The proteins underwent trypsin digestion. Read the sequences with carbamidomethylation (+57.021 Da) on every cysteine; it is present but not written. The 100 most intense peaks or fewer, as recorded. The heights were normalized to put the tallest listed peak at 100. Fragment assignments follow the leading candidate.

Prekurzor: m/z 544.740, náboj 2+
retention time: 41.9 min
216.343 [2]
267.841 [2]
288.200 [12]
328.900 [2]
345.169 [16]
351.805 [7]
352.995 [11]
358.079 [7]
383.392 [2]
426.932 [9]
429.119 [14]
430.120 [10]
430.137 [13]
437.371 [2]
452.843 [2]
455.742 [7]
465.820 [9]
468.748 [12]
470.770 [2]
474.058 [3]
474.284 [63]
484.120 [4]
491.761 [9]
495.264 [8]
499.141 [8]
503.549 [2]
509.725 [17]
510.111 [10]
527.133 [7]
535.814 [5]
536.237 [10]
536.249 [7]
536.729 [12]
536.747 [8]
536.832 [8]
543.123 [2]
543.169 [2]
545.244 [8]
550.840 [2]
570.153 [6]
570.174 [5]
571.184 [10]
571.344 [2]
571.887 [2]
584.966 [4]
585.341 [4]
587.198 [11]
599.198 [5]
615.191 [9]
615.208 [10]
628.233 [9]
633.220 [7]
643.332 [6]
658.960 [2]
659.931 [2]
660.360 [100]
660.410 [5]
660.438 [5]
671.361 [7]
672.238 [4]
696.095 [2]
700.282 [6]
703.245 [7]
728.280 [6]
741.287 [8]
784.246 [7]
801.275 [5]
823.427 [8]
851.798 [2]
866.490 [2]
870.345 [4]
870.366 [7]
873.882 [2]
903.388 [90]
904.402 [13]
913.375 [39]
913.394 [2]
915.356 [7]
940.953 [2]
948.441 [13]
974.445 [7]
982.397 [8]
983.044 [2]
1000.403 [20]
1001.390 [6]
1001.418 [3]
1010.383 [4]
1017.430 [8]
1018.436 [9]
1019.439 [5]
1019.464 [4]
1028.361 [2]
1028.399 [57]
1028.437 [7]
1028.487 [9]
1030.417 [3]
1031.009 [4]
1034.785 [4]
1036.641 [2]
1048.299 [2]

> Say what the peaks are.
- y_2, 288.200
- y_3, 474.284
- y_4, 660.360
- y_5, 903.388
- y_6, 1017.430
- b_3, 429.119
- b_4, 615.191
- b_5, 801.275
- y_4-NH3, 643.332
- y_6-NH3, 1000.403
- b_5-NH3, 784.246
- a_4, 587.198
- y_6 13C, 1018.436
- y_6 13C2, 1019.439

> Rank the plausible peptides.
1) ANY(+79.97)WWLR	99%

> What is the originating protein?
Bifunctional purine biosynthesis protein ATIC (ATIC, P31939), residues 462 to 468.